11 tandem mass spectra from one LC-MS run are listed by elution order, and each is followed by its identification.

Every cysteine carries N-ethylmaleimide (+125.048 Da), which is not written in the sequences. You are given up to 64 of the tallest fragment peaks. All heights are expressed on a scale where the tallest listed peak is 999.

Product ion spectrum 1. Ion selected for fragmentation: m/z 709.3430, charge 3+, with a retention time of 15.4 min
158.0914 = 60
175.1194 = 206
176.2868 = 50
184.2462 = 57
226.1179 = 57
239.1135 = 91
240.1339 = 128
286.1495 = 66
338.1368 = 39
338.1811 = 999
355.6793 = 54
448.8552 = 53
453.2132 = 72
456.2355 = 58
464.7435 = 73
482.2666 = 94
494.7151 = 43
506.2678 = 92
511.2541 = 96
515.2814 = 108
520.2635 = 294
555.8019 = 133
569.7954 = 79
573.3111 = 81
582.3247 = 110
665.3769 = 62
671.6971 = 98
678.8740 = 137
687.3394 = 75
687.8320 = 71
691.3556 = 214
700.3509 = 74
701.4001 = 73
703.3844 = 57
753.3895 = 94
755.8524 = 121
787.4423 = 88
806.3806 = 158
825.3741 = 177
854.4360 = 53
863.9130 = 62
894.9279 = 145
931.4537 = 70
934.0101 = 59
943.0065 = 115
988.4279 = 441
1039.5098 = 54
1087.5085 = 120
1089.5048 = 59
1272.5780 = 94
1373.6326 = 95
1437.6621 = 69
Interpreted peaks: 175.1194 (y1 +R), 338.1811 (y2 +Y), 453.2132 (y3 +D), 355.6793 (y5++ +EK), 825.3741 (y6 +D), 988.4279 (y7 +Y), 494.7151 (y7++), 1087.5085 (y8 +V), 1272.5780 (y10 +GQ), 1373.6326 (y11 +T), 755.8524 (y12++ +H), 806.3806 (y13++ +T), 515.2814 (b5), 753.3895 (b7 +TH), 854.4360 (b8 +T), 456.2355 (b9++ +G), 1039.5098 (b10 +Q), 520.2635 (b10++), 569.7954 (b11++ +V), 894.9279 (b16++), 158.0914 (y1-NH3), 511.2541 (b10-H2O++), 239.1135 (TH internal)
Peptide: SGEKITHTGQVYDEKDYR
How sure: 99%
Monoisotopic mass: 2125.0076 Da
Matched intensity: 61%
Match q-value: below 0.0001

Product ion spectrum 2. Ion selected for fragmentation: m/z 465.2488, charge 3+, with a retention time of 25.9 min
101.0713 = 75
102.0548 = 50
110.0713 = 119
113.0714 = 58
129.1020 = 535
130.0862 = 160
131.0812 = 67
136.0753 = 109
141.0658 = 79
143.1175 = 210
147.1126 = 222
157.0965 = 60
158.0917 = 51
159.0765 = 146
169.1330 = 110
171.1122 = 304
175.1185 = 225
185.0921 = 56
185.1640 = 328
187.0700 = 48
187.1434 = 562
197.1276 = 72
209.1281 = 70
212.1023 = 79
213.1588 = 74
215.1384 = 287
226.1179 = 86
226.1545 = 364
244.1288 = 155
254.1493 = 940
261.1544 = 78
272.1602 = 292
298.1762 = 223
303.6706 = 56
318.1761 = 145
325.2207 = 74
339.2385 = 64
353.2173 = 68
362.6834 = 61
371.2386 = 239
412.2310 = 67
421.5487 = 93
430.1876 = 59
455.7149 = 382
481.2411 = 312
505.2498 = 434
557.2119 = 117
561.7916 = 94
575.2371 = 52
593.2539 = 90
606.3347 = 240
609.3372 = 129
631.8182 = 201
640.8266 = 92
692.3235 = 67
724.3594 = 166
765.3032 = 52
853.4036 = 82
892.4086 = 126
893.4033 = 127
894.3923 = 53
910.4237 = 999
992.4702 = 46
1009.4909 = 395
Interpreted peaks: 147.1126 (y1 +K), 261.1544 (y2 +N), 131.0812 (y2++), 318.1761 (y3 +G), 481.2411 (y4 +Y), 609.3372 (y5 +K), 724.3594 (y6 +D), 362.6834 (y6++), 853.4036 (y7 +E), 910.4237 (y8 +G), 455.7149 (y8++), 1009.4909 (y9 +V), 505.2498 (y9++), 561.7916 (y10++ +L), 640.8266 (y12++ +GT), 171.1122 (b2 +LG), 272.1602 (b3 +T), 129.1020 (y1-H2O), 130.0862 (y1-NH3), 244.1288 (y2-NH3), 892.4086 (y8-H2O), 893.4033 (y8-NH3), 992.4702 (y9-NH3), 631.8182 (y12-H2O++), 254.1493 (b3-H2O), 143.1175 (a2), 141.0658 (GT-H2O internal), 157.0965 (VG internal), 159.0765 (GT internal), 185.1640 (LV-CO internal), 187.0700 (GE internal), 187.1434 (TL-CO internal), 197.1276 (TL-H2O internal), 213.1588 (LV internal), 215.1384 (TL internal), 102.0548 (imm E), 136.0753 (imm Y)
Peptide: LGTLVGEDKYGNK
How sure: 99%
Monoisotopic mass: 1392.7249 Da
Matched intensity: 75%
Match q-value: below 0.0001

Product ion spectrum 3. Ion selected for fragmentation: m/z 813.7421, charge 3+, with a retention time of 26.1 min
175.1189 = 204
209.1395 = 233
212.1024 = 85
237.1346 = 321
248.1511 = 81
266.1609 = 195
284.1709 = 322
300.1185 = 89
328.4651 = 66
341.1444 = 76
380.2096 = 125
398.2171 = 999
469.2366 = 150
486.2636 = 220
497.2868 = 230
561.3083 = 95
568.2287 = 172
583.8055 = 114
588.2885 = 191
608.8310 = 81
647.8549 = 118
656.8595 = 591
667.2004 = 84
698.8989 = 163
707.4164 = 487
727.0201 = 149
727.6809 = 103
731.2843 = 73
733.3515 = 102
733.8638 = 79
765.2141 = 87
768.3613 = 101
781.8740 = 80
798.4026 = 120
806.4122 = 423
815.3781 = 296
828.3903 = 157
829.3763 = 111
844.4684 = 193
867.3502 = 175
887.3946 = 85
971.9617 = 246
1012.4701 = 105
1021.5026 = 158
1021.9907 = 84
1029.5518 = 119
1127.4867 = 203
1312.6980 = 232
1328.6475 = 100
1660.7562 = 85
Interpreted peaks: 284.1709 (y2 +HK), 707.4164 (y6), 844.4684 (y7 +H), 1312.6980 (y11), 656.8595 (y11++), 806.4122 (y14++ +PSD), 971.9617 (y17++ +SED), 1021.5026 (y18++ +V), 727.0201 (y19+++ +H), 398.2171 (b3 +LFH), 497.2868 (b4 +V), 828.3903 (b7 +SED), 1012.4701 (b9 +PS), 1127.4867 (b10 +D), 266.1609 (y2-H2O), 647.8549 (y11-H2O++), 380.2096 (b3-H2O), 209.1395 (HV-CO internal), 212.1024 (PN internal), 237.1346 (HV internal), 300.1185 (DPS internal), 341.1444 (PNE internal), 469.2366 (PNEK internal), 561.3083 (PNLVH internal)
Peptide: LFHVSEDPSDPNEKHPNLVHK
How sure: 90%
Monoisotopic mass: 2438.1979 Da
Matched intensity: 65%
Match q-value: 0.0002

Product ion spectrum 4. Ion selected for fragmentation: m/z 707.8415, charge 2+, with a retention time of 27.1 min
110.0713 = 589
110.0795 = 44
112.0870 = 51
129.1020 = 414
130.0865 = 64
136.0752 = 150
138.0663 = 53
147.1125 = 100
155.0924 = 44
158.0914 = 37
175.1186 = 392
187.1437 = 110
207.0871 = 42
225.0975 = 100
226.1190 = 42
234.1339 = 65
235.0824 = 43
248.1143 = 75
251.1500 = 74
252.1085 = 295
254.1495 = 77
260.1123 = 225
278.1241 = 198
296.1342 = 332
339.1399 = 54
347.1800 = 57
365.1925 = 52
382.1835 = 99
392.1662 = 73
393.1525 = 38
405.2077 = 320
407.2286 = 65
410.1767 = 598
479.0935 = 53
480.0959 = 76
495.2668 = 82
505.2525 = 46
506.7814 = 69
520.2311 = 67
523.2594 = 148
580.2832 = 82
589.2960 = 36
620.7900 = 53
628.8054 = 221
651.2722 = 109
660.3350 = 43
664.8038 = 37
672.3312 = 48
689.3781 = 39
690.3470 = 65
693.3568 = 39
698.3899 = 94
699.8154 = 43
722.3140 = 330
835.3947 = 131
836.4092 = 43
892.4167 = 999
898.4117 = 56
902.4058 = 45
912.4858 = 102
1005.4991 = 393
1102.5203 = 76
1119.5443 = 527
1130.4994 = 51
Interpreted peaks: 175.1186 (y1 +R), 405.2077 (y3 +TE), 520.2311 (y4 +D), 651.2722 (y5 +M), 722.3140 (y6 +A), 835.3947 (y7 +I), 892.4167 (y8 +G), 1005.4991 (y9 +I), 1119.5443 (y10 +N), 628.8054 (y11++ +H), 296.1342 (b3 +ASH), 410.1767 (b4 +N), 523.2594 (b5 +I), 580.2832 (b6 +G), 693.3568 (b7 +I), 620.7900 (b12++), 158.0914 (y1-NH3), 1102.5203 (y10-NH3), 278.1241 (b3-H2O), 392.1662 (b4-H2O), 393.1525 (b4-NH3), 505.2525 (b5-H2O), 382.1835 (a4), 495.2668 (a5), 207.0871 (SH-H2O internal), 225.0975 (SH internal), 252.1085 (HN internal), 339.1399 (SHN internal), 365.1925 (HNI internal), 110.0713 (imm H), 112.0870 (imm R-NH3)
Peptide: ASHNIGIAMDTER
How sure: 99%
Monoisotopic mass: 1413.6671 Da
Matched intensity: 72%
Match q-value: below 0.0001

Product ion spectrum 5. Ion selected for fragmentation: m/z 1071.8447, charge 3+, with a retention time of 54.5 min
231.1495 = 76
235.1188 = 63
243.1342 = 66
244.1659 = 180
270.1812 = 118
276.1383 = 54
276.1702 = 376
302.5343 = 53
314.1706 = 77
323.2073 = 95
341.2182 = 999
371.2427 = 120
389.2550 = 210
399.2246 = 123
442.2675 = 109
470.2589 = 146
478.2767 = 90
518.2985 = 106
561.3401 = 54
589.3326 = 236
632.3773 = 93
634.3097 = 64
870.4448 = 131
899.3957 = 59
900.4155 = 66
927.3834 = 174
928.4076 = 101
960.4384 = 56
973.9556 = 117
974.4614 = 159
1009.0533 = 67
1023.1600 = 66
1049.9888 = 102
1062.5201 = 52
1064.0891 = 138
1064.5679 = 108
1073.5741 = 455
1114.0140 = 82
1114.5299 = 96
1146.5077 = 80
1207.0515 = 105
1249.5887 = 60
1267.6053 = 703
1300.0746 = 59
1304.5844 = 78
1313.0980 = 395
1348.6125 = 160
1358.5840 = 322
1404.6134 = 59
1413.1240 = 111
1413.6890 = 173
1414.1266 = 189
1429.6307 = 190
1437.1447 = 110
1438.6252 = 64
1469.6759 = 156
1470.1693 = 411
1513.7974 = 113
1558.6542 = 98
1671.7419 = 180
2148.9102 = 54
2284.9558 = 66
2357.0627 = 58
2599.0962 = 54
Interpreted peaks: 244.1659 (y2 +PK), 341.2182 (y3 +P), 478.2767 (y4 +H), 870.4448 (y7 +TYQ), 1267.6053 (y11), 634.3097 (y11++), 1114.0140 (y19++), 1207.0515 (y21++ +AD), 1313.0980 (y23++ +PD), 1348.6125 (y24++ +A), 1413.1240 (y25++ +E), 1469.6759 (y26++ +L), 276.1702 (b2 +FK), 389.2550 (b3 +L), 518.2985 (b4 +E), 589.3326 (b5 +A), 973.9556 (b17++), 1304.5844 (b23++), 1437.1447 (b25++ +QH), 323.2073 (y3-H2O), 1249.5887 (y11-H2O), 1404.6134 (y25-NH3++), 371.2427 (b3-H2O), 561.3401 (a5), 235.1188 (HP internal), 243.1342 (LE internal), 314.1706 (LEA internal), 442.2675 (KLEA internal), 974.4614 (b17++ 13C), 1470.1693 (y26++ 13C)
Peptide: FKLEAPDADELPRSDFDPGQDTYQHPPK
How sure: 90%
Monoisotopic mass: 3212.5051 Da
Matched intensity: 59%
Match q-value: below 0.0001

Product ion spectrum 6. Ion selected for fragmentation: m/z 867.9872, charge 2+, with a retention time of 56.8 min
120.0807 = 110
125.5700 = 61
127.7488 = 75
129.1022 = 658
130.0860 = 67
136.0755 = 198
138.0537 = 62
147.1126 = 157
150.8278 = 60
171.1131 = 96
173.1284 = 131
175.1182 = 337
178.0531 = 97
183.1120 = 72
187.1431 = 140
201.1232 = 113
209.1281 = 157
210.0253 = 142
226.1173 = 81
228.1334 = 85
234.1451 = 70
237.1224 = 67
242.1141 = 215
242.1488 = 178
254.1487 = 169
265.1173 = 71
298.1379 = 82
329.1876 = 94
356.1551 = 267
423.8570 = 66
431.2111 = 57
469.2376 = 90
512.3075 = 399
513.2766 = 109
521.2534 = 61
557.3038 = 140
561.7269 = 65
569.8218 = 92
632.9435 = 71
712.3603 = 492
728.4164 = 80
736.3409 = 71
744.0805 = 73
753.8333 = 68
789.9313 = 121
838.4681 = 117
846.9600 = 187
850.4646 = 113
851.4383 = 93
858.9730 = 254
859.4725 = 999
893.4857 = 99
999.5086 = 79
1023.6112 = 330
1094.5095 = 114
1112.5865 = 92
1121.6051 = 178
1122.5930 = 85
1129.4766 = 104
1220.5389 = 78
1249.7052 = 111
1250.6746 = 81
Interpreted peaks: 175.1182 (y1 +R), 329.1876 (y3 +GP), 513.2766 (y5 +PS), 1023.6112 (y10), 512.3075 (y10++), 569.8218 (y11++ +D), 242.1141 (b2 +(+42.01)-AQ), 356.1551 (b3 +N), 469.2376 (b4 +L), 712.3603 (b6 +KD), 893.4857 (y9-NH3), 1121.6051 (y11-NH3), 1249.7052 (y12-NH3), 858.9730 (p-H2O++), 859.4725 (p-NH3++), 228.1334 (NL internal), 242.1488 (LAG internal)
Peptide: (+42.01)-AQNLKDLAGRLPSGPR
How sure: 99%
Monoisotopic mass: 1733.9537 Da
Matched intensity: 47%
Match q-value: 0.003

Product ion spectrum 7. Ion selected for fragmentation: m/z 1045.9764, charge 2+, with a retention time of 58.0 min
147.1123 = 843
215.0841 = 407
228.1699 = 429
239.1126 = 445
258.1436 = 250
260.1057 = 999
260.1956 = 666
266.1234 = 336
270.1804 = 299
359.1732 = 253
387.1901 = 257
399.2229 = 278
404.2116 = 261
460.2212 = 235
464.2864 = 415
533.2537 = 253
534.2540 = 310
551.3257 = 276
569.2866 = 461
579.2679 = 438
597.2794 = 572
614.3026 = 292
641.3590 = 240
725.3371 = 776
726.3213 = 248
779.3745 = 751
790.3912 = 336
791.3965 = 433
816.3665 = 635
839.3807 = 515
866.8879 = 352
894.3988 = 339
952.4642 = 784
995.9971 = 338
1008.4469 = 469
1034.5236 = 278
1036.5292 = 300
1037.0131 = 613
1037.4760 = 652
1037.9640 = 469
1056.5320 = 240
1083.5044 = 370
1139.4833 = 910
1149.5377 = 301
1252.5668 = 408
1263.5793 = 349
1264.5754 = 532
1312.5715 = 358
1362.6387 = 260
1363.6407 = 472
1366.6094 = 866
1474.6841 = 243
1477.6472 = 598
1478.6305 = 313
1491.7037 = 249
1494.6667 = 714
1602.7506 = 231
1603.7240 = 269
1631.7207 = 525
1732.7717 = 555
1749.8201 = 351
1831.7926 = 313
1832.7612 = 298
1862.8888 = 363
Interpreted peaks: 147.1123 (y1 +K), 260.1956 (y2 +I), 464.2864 (y4 +GF), 779.3745 (y6 +CS), 894.3988 (y7 +D), 1008.4469 (y8 +N), 1139.4833 (y9 +M), 1252.5668 (y10 +I), 1366.6094 (y11 +N), 1494.6667 (y12 +Q), 1631.7207 (y13 +H), 816.3665 (y13++), 1732.7717 (y14 +T), 866.8879 (y14++), 260.1057 (b3 +GAM), 359.1732 (b4 +V), 460.2212 (b5 +T), 597.2794 (b6 +H), 725.3371 (b7 +Q), 839.3807 (b8 +N), 952.4642 (b9 +I), 1083.5044 (b10 +M), 1312.5715 (b12 +ND), 1477.6472 (y12-NH3), 579.2679 (b6-H2O), 533.2537 (b10-H2O++), 569.2866 (a6), 239.1126 (TH internal), 266.1234 (HQ internal)
Peptide: GAMVTHQNIMNDCSGFIK
How sure: 99%
Monoisotopic mass: 2089.9384 Da
Matched intensity: 57%
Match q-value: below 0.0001

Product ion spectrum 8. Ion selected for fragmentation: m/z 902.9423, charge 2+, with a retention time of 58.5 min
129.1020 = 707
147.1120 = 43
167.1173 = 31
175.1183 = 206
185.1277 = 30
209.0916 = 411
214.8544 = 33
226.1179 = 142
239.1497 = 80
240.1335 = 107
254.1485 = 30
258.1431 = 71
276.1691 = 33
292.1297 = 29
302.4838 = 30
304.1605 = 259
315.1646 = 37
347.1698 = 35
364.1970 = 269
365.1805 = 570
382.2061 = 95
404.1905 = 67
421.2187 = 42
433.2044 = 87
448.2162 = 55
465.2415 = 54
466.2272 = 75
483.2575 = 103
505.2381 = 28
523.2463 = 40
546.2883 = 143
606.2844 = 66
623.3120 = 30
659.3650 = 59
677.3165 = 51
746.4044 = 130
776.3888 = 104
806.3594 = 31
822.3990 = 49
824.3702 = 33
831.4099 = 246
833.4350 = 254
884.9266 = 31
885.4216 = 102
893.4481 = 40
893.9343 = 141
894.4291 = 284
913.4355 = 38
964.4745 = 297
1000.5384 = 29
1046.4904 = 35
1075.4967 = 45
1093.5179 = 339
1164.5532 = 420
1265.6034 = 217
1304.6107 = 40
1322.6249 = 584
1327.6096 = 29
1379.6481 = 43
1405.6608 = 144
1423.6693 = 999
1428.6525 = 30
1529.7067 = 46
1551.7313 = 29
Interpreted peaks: 175.1183 (y1 +R), 913.4355 (y7), 1327.6096 (y11), 1428.6525 (y12 +T), 1529.7067 (y13 +T), 276.1691 (b2 +FK), 382.2061 (b7++), 448.2162 (y7-H2O++), 466.2272 (b9-H2O++), 893.9343 (p-H2O++), 894.4291 (p-NH3++)
Peptide: FKTTGLDEGLEYEFR
How sure: 85%
Could also be: something else - 15%
Monoisotopic mass: 1803.8679 Da
Matched intensity: 12%
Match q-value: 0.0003

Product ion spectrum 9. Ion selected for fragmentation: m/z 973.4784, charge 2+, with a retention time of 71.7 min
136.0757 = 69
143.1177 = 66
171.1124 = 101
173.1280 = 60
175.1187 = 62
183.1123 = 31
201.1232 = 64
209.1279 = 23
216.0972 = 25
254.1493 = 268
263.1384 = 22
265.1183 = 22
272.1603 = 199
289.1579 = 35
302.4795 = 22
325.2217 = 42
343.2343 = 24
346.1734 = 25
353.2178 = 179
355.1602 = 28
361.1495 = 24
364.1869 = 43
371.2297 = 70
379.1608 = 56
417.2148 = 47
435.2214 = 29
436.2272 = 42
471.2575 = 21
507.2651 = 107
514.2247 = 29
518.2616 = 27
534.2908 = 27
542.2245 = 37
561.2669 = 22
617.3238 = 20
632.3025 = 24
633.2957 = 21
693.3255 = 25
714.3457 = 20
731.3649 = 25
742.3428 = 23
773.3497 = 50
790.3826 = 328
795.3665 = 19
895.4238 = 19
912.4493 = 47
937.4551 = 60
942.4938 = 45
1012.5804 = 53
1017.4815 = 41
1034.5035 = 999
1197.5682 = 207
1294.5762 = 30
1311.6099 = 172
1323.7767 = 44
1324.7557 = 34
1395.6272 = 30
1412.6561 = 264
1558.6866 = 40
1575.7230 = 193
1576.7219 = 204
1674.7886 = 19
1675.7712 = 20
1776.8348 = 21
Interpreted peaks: 175.1187 (y1 +R), 289.1579 (y2 +N), 436.2272 (y3 +F), 507.2651 (y4 +A), 693.3255 (y6 +GE), 790.3826 (y7 +P), 937.4551 (y8 +F), 1034.5035 (y9 +P), 1197.5682 (y10 +Y), 1311.6099 (y11 +N), 1412.6561 (y12 +T), 1575.7230 (y13 +Y), 1674.7886 (y14 +V), 171.1124 (b2 +AV), 272.1603 (b3 +T), 371.2297 (b4 +V), 534.2908 (b5 +Y), 912.4493 (b8 +TNY), 773.3497 (y7-NH3), 1017.4815 (y9-NH3), 1294.5762 (y11-NH3), 1395.6272 (y12-NH3), 1558.6866 (y13-NH3), 254.1493 (b3-H2O), 353.2178 (b4-H2O), 617.3238 (b6-H2O), 731.3649 (b7-H2O), 895.4238 (b8-NH3), 143.1177 (a2), 343.2343 (a4), 173.1280 (VT-CO internal), 183.1123 (VT-H2O internal), 201.1232 (VT internal), 216.0972 (TN internal), 263.1384 (VY internal), 265.1183 (YT internal), 346.1734 (TVY-H2O internal), 355.1602 (PGEA internal), 361.1495 (YTN-H2O internal), 364.1869 (TVY internal), 379.1608 (YTN internal), 542.2245 (YTNY internal), 136.0757 (imm Y), 1576.7219 (y13 13C)
Peptide: AVTVYTNYPFPGEAFNR
How sure: 99%
Monoisotopic mass: 1944.9370 Da
Matched intensity: 88%
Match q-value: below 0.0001

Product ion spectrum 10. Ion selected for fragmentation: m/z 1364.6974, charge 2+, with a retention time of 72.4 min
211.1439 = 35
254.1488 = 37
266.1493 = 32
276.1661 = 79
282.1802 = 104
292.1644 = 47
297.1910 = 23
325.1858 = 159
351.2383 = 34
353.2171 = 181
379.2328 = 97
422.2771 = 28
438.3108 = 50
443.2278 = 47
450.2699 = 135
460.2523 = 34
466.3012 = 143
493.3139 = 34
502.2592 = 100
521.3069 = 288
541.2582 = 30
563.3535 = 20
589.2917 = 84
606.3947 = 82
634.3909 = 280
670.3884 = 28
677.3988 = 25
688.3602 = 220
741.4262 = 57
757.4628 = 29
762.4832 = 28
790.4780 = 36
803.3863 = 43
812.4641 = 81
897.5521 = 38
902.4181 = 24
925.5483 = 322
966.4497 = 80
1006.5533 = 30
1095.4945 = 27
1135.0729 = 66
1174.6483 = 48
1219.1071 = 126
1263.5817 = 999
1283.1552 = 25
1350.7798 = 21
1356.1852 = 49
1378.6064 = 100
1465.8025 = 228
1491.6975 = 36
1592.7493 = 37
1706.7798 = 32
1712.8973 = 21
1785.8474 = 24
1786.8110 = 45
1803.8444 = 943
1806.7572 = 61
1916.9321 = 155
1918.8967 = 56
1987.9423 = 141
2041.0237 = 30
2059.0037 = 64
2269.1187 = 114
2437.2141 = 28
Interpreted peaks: 276.1661 (y2 +TR), 502.2592 (y4 +PE), 589.2917 (y5 +S), 688.3602 (y6 +V), 803.3863 (y7 +D), 966.4497 (y8 +Y), 1095.4945 (y9 +E), 1263.5817 (y11 +PA), 1378.6064 (y12 +D), 1491.6975 (y13 +L), 1592.7493 (y14 +T), 1706.7798 (y15 +N), 1803.8444 (y16 +P), 902.4181 (y16++), 1916.9321 (y17 +L), 1987.9423 (y18 +A), 2059.0037 (y19 +A), 2269.1187 (y21 +PL), 1135.0729 (y21++), 2437.2141 (y23 +PA), 1219.1071 (y23++), 1283.1552 (y24++ +K), 292.1644 (b2 +YK), 460.2523 (b4 +PA), 670.3884 (b6 +PL), 741.4262 (b7 +A), 812.4641 (b8 +A), 925.5483 (b9 +L), 1350.7798 (b13), 1465.8025 (b14 +D), 2041.0237 (b19), 1785.8474 (y16-H2O), 1786.8110 (y16-NH3), 443.2278 (b4-NH3), 897.5521 (a9), 1356.1852 (p-NH3++), 211.1439 (PL internal), 266.1493 (PAP internal), 282.1802 (APL internal), 297.1910 (KPA internal), 325.1858 (LPN internal), 353.2171 (APLA internal), 379.2328 (PAPL internal), 450.2699 (PAPLA internal), 466.3012 (PLAAL internal), 521.3069 (PAPLAA internal), 541.2582 (PNTLD internal), 563.3535 (PLAALP internal)
Peptide: YKPAPLAALPNTLDPAEYDVSPETR
How sure: 99%
Monoisotopic mass: 2727.3756 Da
Matched intensity: 87%
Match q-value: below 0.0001

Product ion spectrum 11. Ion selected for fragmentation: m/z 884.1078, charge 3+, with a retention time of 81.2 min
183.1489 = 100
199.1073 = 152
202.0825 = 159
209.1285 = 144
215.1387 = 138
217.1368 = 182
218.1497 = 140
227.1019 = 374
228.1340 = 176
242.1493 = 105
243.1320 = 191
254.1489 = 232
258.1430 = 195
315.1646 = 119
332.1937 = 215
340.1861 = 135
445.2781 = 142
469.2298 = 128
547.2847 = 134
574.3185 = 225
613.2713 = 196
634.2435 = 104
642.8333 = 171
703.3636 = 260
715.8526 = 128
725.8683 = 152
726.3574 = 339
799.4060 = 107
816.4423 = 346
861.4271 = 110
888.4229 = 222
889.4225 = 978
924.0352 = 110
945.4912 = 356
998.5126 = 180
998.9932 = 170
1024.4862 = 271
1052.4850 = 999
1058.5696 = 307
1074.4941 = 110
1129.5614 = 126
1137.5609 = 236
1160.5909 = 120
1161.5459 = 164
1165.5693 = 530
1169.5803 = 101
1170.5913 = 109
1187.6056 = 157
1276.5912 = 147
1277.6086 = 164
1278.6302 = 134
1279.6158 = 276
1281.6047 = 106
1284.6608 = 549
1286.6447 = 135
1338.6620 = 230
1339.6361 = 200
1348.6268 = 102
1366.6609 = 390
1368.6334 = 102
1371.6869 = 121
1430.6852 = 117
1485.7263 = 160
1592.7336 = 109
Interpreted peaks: 218.1497 (y2 +AK), 332.1937 (y3 +N), 445.2781 (y4 +L), 574.3185 (y5 +E), 703.3636 (y6 +E), 816.4423 (y7 +L), 945.4912 (y8 +E), 1058.5696 (y9 +L), 1187.6056 (y10 +E), 1284.6608 (y11 +P), 642.8333 (y11++), 1371.6869 (y12 +S), 1485.7263 (y13 +N), 613.2713 (b4), 726.3574 (b5 +L), 889.4225 (b6 +Y), 1052.4850 (b7 +Y), 1165.5693 (b8 +I), 1279.6158 (b9 +N), 1366.6609 (b10 +S), 1592.7336 (b12 +PE), 315.1646 (y3-NH3), 799.4060 (y7-NH3), 1170.5913 (y10-NH3), 1348.6268 (b10-H2O), 861.4271 (a6), 1024.4862 (a7), 199.1073 (PE-CO internal), 202.0825 (NS internal), 215.1387 (EL-CO internal), 227.1019 (PE internal), 228.1340 (IN internal), 243.1320 (EL internal), 340.1861 (PEL internal), 469.2298 (PELE internal)
Peptide: RLCDLYYINSPELELEELNAK
How sure: 99%
Monoisotopic mass: 2649.2996 Da
Matched intensity: 68%
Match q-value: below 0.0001

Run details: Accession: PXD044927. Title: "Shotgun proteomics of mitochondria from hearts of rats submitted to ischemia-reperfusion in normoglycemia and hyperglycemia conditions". The sample was sourced from Rattus norvegicus. Sample conditions: material: cardiac mitochondria; treatment: ex vivo ischemia-reperfusion; medium: hyperglycemic Krebs-Henseleit buffer. Peptides were produced with trypsin as the protease. Measurements were performed with Q Exactive HF as the instrument.